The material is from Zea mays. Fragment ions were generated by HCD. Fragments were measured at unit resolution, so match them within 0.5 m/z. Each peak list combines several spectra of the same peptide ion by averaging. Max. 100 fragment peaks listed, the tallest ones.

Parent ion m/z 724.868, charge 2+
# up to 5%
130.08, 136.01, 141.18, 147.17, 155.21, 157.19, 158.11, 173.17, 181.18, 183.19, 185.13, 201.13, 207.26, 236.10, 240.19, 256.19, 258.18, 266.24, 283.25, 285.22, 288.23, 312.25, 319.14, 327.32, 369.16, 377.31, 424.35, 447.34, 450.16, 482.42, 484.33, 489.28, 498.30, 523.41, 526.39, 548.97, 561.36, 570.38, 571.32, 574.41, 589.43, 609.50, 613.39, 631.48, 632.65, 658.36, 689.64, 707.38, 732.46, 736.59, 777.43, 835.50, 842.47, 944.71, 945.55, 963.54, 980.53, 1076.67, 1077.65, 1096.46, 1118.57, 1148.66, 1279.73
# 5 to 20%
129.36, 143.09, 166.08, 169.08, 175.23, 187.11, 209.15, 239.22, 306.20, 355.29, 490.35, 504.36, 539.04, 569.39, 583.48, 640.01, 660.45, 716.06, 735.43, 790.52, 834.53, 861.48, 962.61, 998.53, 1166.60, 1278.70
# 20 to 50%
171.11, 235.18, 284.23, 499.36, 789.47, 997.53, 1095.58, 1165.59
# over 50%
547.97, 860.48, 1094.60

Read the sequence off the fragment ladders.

The 2+ precursor ion, m/z 724.868, has neutral mass 1447.721 Da.

The y ladder begins at 19.018 (water plus a proton) and is read from the C-terminus:
y1 175.23: +156.21 = R
y? 482.42: +307.19 = a gap (residues unknown)
y? 569.39: +86.97 = S
y? 732.46: +163.07 = Y
y? 789.47: +57.01 = G
y? 860.48: +71.01 = A
y? 997.53: +137.05 = H
y? 1094.60: +97.07 = P
y? 1165.59: +70.99 = A
y? 1278.70: +113.11 = L/I
Delta (MH+ - last y): 170.03 = a gap consistent with A + V, or G + L/I

b ladder as read from the N-terminus, with a proton (1.007) as the base:
b2 171.11: +170.10 = a gap consistent with A + V, or G + L/I
b3 284.23: +113.12 = L/I
b4 355.29: +71.06 = A
b? 589.43: +234.14 = a gap (residues unknown)
b? 660.45: +71.02 = A

Result: [170.10]LAPHAGYS[307.19]R, incomplete where a mass is shown. Any L could be I.

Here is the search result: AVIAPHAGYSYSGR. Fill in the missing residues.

- AV: calculated 170.106, observed 170.10
- YSG: calculated 307.117, observed 307.19
Whole peptide: calculated 1447.721 Da, measured 1447.721.

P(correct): 0.99
Peak annotations:
143.09  a2
157.19  y1-H2O
171.11  b2
175.23  y1
256.19  a3
266.24  b3-H2O
284.23  b3
327.32  a4
355.29  b4
424.35  a5
482.42  y4
499.36  y9(2+)
547.97  y10(2+)
561.36  a6
569.39  y5
570.38  y5+i
571.32  b6-H2O
583.48  y11(2+)
589.43  b6
640.01  y12(2+)
660.45  b7
732.46  y6
789.47  y7
790.52  y7+i
842.47  y8-H2O
860.48  y8
861.48  y8+i
980.53  y9-NH3
997.53  y9
998.53  y9+i
1094.60  y10
1095.58  y10+i
1165.59  y11
1166.60  y11+i
1278.70  y12
1279.73  y12+i